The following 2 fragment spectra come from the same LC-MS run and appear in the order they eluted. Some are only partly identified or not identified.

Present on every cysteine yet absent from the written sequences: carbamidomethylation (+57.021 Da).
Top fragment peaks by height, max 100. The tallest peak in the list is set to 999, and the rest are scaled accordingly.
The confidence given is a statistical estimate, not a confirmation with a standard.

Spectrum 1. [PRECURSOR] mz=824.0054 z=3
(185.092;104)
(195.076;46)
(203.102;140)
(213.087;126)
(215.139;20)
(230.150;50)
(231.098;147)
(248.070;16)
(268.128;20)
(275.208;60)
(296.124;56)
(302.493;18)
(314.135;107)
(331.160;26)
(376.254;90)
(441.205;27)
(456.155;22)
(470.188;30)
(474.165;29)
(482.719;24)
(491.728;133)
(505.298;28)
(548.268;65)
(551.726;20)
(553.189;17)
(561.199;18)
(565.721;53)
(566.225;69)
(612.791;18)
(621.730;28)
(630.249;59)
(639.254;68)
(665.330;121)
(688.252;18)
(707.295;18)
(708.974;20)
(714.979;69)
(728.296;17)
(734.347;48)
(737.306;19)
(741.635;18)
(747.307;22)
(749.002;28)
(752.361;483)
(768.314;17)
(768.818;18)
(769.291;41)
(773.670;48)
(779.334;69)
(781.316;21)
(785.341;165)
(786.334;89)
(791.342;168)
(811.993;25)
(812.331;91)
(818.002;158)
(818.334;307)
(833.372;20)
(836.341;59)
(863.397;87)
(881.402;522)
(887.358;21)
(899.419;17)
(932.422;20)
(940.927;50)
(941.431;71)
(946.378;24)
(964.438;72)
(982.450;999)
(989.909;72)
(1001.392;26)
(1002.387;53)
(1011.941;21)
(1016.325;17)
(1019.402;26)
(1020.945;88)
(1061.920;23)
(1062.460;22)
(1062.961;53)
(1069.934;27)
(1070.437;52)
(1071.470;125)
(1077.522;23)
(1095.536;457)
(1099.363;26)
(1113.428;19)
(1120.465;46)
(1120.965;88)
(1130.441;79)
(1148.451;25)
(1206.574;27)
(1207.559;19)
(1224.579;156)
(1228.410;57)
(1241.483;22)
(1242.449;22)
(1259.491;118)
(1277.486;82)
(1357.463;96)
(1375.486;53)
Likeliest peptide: unassigned

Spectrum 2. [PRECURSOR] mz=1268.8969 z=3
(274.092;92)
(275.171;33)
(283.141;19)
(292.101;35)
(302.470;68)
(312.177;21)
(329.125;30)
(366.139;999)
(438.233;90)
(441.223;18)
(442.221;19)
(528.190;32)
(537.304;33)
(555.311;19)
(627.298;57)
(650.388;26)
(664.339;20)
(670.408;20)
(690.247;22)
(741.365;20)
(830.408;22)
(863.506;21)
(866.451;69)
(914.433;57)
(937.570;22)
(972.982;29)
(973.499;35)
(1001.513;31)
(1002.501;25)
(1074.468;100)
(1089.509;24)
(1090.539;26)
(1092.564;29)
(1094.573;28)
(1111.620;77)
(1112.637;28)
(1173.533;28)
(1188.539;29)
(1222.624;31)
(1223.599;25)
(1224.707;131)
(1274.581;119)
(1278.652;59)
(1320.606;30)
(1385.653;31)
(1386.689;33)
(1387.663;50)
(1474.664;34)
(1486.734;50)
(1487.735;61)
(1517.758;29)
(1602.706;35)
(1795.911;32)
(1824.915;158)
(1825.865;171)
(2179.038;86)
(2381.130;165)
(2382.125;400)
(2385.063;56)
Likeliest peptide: VKDMENLEDVFYQM[+15.9949]IDESQSLSLCGMVWEHR (prob. 90%)
Explained intensity: 13%
Order not fixed by the main ion series: V1-L7, E8-D9, Y12-Q19, S22-C24, G25-V27, H30-R31
Peak identities:
| m/z | ion |
|---|---|
| 312.177 | y2 |
| 441.223 | y3 |
| 627.298 | y4 |
| 830.408 | b7 |
| 914.433 | y7 |
| 1074.468 | b9 |
| 1173.533 | b10 |
| 1274.581 | y10 |
| 1320.606 | b11 |
| 1387.663 | y11 |
| 1474.664 | y12 |

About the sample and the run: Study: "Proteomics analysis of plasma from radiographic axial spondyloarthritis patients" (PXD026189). Species sampled: Homo sapiens. The protease here was trypsin. Note that the instrument was Q Exactive HF.